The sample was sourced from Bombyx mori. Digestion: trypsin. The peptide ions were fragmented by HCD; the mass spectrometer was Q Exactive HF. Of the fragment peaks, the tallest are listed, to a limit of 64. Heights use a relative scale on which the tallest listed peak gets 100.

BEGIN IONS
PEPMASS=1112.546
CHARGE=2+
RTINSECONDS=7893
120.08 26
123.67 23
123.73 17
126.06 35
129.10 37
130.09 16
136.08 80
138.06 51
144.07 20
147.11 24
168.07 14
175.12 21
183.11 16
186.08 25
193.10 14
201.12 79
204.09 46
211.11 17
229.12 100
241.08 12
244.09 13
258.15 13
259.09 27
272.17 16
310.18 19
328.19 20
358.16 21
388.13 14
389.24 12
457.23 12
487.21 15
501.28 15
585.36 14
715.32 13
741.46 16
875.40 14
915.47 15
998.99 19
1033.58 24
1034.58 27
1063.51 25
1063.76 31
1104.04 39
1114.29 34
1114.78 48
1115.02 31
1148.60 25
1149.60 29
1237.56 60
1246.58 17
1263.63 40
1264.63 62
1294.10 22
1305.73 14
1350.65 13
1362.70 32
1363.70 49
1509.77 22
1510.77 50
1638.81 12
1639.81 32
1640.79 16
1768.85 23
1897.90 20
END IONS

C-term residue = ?
K = lysine.

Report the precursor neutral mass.
It is 2223.077 Da, since (m/z − 1.00728) × 2 gives that value.

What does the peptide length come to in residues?
Number of residues: 18.

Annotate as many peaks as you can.
120.08: Imm-F; 129.10: y1-H2O; 130.09: y1-NH3; 136.08: Imm-Y; 147.11: y1; 201.12: a2; 211.11: b2-H2O; 229.12: b2; 258.15: y2-H2O; 310.18: b3-H2O; 328.19: b3; 358.16: int VEE; 388.13: int EEE; 389.24: y3; 457.23: b4; 487.21: int VEEE; 585.36: y5; 715.32: b6; 741.46: y6; 1033.58: y8; 1034.58: y8 isotope; 1104.04: parent-NH3²⁺; 1148.60: y9; 1149.60: y9 isotope; 1263.63: y10; 1362.70: y11; 1363.70: y11 isotope; 1509.77: y12; 1638.81: y13

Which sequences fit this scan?
EVVEEEFVDDYERPVLEK - 99%

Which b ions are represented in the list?
b2, b3, b4 and b6.

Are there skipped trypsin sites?
No missed sites.